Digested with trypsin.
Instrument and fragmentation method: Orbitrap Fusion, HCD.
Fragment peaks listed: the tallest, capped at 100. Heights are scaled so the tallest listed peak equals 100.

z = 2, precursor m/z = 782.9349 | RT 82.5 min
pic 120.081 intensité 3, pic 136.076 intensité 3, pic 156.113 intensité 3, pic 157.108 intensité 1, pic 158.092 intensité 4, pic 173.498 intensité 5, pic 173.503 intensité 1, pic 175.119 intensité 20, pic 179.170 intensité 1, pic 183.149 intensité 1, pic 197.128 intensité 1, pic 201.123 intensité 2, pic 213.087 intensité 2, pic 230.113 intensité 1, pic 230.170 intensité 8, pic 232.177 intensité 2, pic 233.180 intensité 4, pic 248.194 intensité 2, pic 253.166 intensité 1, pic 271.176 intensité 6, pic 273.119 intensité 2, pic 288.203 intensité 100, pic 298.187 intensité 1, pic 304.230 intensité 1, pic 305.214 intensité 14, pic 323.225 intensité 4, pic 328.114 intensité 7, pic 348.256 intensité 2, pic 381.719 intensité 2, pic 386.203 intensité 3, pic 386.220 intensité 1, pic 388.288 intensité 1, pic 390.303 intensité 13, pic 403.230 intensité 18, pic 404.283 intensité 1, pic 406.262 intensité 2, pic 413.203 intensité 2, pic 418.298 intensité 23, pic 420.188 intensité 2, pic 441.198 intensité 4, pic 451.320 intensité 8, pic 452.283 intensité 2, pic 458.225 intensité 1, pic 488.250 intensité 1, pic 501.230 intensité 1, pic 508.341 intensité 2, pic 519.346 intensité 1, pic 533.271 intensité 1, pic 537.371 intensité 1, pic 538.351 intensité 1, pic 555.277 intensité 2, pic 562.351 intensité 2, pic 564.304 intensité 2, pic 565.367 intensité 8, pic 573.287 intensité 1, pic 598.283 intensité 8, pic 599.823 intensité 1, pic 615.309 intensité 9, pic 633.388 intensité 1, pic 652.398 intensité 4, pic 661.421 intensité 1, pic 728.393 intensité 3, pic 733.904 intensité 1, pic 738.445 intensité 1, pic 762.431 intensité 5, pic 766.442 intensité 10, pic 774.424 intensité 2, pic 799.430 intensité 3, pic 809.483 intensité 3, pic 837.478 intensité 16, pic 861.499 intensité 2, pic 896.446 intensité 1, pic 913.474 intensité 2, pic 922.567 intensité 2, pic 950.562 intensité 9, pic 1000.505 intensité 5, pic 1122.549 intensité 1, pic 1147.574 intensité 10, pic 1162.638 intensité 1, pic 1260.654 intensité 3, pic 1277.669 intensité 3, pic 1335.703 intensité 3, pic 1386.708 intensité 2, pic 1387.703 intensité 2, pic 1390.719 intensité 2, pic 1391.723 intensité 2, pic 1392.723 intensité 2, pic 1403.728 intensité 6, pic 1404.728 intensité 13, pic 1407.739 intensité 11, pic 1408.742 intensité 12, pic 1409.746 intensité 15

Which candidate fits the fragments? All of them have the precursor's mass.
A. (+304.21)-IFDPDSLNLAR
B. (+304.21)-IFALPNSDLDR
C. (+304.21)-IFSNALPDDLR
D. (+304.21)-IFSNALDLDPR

C
Ion matches (b and y): 5 for A, 7 for B, 17 for C and 13 for D.

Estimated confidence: confident
Peak labels: 120.081 = F immonium, 157.108 = y1-H2O, 158.092 = y1-NH3, 175.119 = y1, 213.087 = int PD, 271.176 = y2-NH3, 273.119 = int SNA, 288.203 = y2, 305.214 = tag ion, 328.114 = int PDD, 386.203 = y3-NH3, 390.303 = a1, 403.230 = y3, 418.298 = b1, 420.188 = int FSNA, 441.198 = int LPDD, 501.230 = y4-NH3, 537.371 = a2, 565.367 = b2, 598.283 = y5-NH3, 615.309 = y5, 652.398 = b3, 728.393 = y6, 738.445 = a4, 766.442 = b4, 774.424 = parent-NH3++, 799.430 = y7, 809.483 = a5, 837.478 = b5, 896.446 = y8-NH3, 913.474 = y8, 922.567 = a6, 950.562 = b6, 1000.505 = y9, 1147.574 = y10, 1162.638 = b8, 1277.669 = b9